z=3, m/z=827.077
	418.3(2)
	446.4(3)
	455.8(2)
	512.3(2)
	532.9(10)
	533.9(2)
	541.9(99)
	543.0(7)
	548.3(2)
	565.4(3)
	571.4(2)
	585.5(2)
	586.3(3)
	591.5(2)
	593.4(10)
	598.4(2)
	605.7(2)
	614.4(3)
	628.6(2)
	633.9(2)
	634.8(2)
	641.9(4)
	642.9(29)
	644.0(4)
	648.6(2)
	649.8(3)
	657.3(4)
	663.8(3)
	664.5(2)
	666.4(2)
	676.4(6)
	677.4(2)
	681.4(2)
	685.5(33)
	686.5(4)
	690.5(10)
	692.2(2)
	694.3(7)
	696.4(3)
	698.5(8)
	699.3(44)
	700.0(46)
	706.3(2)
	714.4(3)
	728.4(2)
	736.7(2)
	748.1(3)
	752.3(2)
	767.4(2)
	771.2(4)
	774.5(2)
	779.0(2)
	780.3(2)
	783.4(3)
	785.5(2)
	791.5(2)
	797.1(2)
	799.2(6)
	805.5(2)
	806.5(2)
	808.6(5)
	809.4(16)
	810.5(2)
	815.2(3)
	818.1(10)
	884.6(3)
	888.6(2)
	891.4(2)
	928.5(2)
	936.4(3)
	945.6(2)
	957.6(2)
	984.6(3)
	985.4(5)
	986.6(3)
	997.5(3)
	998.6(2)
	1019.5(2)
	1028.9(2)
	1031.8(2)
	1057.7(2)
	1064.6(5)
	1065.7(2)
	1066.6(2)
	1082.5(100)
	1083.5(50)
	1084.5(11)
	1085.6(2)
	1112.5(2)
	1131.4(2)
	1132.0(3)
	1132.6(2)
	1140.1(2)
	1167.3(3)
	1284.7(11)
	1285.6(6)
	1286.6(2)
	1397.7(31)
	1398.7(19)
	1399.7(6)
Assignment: VAERWELLDDGIPGTEGEFFAK [confident]
Modified residues: none; Chemical formula: C113H167N27O36; Monoisotopic mass: 2478.2067 Da; Intensity explained: 60%; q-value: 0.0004; Neutral mass: 2478.209 Da
Identified fragments:
1082.5	y10
541.9	y10²⁺
1083.5	y10 isotope
699.3	b12²⁺
1397.7	b12
642.9	b11²⁺
1398.7	b12 isotope
809.4	y7-H2O
1284.7	b11
818.1	b15-H2O²⁺
690.5	b12-H2O²⁺
1285.6	b11 isotope
985.4	y9
1064.6	y10-H2O
986.6	y9 isotope
748.1	b13²⁺
997.5	b8
984.6	b18²⁺
884.6	b7
512.3	y4
998.6	b8 isotope
1065.7	y10-H2O isotope

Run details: The sample: run type: standard; material: synthetic tryptic peptide pool. The spectra come from Orbitrap Fusion ETD, and fragmentation was by CID. Expect fragment mass errors of up to 0.5 m/z. These are synthetic peptides, not a digest.